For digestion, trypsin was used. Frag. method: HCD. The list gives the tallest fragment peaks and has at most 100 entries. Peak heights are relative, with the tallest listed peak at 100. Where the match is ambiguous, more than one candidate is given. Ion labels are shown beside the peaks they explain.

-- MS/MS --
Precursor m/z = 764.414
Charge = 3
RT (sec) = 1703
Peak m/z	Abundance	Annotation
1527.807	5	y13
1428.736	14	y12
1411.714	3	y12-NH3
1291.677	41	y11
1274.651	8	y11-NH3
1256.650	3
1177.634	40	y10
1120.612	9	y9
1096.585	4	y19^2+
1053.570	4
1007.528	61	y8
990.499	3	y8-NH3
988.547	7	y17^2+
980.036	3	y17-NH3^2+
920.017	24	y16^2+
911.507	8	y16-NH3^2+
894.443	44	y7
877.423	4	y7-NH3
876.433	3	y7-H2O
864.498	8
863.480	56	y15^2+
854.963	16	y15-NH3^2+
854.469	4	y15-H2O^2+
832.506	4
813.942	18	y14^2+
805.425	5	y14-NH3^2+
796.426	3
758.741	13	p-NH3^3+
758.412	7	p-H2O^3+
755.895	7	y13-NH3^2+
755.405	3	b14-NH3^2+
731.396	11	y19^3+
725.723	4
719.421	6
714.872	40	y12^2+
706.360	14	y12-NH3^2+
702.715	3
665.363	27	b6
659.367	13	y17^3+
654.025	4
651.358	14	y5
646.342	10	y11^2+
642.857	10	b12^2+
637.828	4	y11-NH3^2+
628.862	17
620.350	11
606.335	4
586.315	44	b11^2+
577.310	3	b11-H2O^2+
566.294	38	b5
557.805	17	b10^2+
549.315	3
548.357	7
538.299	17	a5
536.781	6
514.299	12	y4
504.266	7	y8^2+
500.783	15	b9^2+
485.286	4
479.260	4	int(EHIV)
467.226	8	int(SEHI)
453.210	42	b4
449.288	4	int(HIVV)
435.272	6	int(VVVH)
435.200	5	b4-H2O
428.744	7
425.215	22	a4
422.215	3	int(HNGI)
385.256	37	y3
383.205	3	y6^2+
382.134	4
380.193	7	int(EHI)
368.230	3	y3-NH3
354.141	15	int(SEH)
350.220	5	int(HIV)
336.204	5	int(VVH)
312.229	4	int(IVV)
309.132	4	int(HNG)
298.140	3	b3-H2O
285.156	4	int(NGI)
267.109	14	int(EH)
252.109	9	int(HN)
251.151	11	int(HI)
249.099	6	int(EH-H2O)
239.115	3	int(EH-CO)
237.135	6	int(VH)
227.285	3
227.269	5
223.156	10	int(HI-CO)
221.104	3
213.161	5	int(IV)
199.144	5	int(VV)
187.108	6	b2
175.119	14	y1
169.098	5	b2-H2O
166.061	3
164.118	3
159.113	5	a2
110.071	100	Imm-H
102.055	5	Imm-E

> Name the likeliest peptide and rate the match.
VSEHIVVVHNGIIENHEPLR 0.99